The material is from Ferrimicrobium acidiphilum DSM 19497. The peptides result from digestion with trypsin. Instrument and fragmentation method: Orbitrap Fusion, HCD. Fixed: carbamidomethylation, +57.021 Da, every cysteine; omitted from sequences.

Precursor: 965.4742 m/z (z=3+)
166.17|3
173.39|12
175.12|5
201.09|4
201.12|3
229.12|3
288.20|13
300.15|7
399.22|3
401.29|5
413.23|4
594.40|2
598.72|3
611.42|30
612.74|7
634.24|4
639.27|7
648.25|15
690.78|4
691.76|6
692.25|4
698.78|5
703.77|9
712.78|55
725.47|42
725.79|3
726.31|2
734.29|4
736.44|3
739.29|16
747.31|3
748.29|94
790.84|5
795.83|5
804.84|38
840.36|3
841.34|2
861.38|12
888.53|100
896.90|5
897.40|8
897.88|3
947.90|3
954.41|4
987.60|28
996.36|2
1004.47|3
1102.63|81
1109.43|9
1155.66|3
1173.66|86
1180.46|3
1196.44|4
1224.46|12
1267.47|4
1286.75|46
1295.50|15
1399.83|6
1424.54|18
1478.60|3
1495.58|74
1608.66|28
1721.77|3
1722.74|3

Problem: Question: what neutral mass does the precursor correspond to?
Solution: Result 2893.401 Da; calc: (m/z − 1.00728) × 3.

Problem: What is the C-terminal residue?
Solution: Arginine, written R.

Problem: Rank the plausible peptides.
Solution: DLSDAHPEDEDAEAILADVYNPLILR
ID confidence: 99%
Other possibilities: -

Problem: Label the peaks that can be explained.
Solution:
175.12,y1
288.20,y2
401.29,y3
611.42,y5
725.47,y6
888.53,y7
987.60,y8
1102.63,y9
1173.66,y10
1286.75,y11
1399.83,y12
229.12,b2
1109.43,b10
1224.46,b11
612.74,b11++
1295.50,b12
648.25,b12++
1424.54,b13
712.78,b13++
1495.58,b14
748.29,b14++
1608.66,b15
804.84,b15++
861.38,b16++
896.90,b17++
954.41,b18++
594.40,y5-NH3
1155.66,y10-H2O
703.77,b13-H2O++
739.29,b14-H2O++
795.83,b15-H2O++
201.12,a2
201.09,internal-AE
300.15,internal-LAD
897.40,b17++ isotope